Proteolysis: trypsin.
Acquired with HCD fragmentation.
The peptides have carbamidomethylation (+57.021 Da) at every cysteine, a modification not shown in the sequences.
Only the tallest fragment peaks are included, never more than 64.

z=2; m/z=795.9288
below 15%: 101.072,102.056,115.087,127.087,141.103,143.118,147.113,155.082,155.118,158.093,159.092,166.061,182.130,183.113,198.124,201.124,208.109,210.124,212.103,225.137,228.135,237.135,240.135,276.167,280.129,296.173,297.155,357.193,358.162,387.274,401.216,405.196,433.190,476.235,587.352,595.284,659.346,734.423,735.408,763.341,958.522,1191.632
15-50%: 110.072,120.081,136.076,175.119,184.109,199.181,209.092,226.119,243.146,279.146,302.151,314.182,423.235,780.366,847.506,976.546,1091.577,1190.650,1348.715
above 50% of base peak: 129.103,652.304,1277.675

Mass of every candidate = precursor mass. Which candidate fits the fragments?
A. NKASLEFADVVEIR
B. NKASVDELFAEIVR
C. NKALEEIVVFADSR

It's B: NKASVDELFAEIVR. Ion matches (b and y): 7 for A, 14 for B and 6 for C.

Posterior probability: 99%
Fragment assignments:
- immonium E, 102.056
- immonium F, 120.081
- y1-17, 158.093
- y1, 175.119
- b2-18, 225.137
- b2-17, 226.119
- b2, 243.146
- b3-18, 296.173
- b3-17, 297.155
- b3, 314.182
- int DEL, 358.162
- y3, 387.274
- b4, 401.216
- y5, 587.352
- b12^2, 659.346
- y6, 734.423
- y7, 847.506
- y8, 976.546
- y9, 1091.577
- y10, 1190.650
- y11, 1277.675
- y12, 1348.715